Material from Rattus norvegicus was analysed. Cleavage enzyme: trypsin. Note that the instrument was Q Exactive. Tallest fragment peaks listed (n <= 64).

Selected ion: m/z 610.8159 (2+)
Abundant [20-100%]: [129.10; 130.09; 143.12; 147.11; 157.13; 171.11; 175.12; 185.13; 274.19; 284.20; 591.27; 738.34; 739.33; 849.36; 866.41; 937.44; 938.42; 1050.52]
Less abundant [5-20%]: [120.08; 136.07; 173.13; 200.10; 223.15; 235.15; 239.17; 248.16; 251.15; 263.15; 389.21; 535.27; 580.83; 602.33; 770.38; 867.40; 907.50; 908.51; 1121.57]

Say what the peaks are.
m/z 175.12: y1
m/z 274.19: y2
m/z 389.21: y3
m/z 591.27: y5
m/z 738.34: y6
m/z 866.41: y7
m/z 937.44: y8
m/z 1050.52: y9
m/z 1121.57: y10
m/z 171.11: b2
m/z 284.20: b3
m/z 849.36: y7-NH3
m/z 143.12: a2
m/z 157.13: int. AI-CO
m/z 185.13: int. AI
m/z 200.10: int. AQ
m/z 120.08: imm F

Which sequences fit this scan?
VAIAQFSDDVR [very strong, 99%]

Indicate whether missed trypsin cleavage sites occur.
No site was missed.

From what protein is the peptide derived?
Collagen alpha-3(VI) chain (Col6a3, A0A8I6AHL9), residues 875 to 885; the same sequence is also encoded elsewhere (other genes: 1).

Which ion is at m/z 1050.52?
m/z 1050.52 is labelled y9, which refers to the last 9 residues (IAQFSDDVR), charge 1+.

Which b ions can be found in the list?
b2 and b3.